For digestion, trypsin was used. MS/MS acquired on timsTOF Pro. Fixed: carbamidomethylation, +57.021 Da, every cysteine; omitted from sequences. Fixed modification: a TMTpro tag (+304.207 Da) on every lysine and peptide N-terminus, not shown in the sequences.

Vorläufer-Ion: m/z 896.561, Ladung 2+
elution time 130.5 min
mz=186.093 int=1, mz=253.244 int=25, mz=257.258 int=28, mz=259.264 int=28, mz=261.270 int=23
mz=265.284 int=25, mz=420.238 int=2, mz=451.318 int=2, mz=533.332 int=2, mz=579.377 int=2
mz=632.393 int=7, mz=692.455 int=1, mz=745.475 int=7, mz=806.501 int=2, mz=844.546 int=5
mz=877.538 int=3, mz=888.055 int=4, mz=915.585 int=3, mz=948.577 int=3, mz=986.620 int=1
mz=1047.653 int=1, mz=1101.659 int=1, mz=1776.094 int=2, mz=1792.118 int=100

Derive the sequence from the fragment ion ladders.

In neutral form, the 2+ precursor at m/z 896.561 has a mass of 1791.107 Da.

We read the y series from the C-terminus, starting from water plus a proton (19.018):
y1 451.318: +432.300 = K(+304.21)
y2 579.377: +128.059 = Q
y3 692.455: +113.078 = L/I
y4 806.501: +114.046 = N
y5 877.538: +71.037 = A
y6 948.577: +71.039 = A
y7 1047.653: +99.076 = V
How far from the last y ion to MH+? 744.46 = residues left unassigned

Here is the b series, read from the N-terminus and starting from a proton (1.007):
b1 420.238: +419.231 = D with the terminal +304.21
b2 533.332: +113.094 = L/I
b3 632.393: +99.061 = V
b4 745.475: +113.082 = L/I
b5 844.546: +99.071 = V
b6 915.585: +71.039 = A
b7 986.620: +71.035 = A

The spectrum is assigned to DLVIVAANLQK, calculated mass 1791.112 Da. Telling L from I takes more than these masses.

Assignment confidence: 0.99
Assignments:
ion	m/z
parent	1792.118
b_3	632.393
b_4	745.475
b_5	844.546
parent-NH3++	888.055
y_6	948.577
y_5	877.538
b_6	915.585
y_1	451.318
y_2	579.377
y_4	806.501
b_1	420.238
b_2	533.332
b_7	986.620
y_3	692.455
y_7	1047.653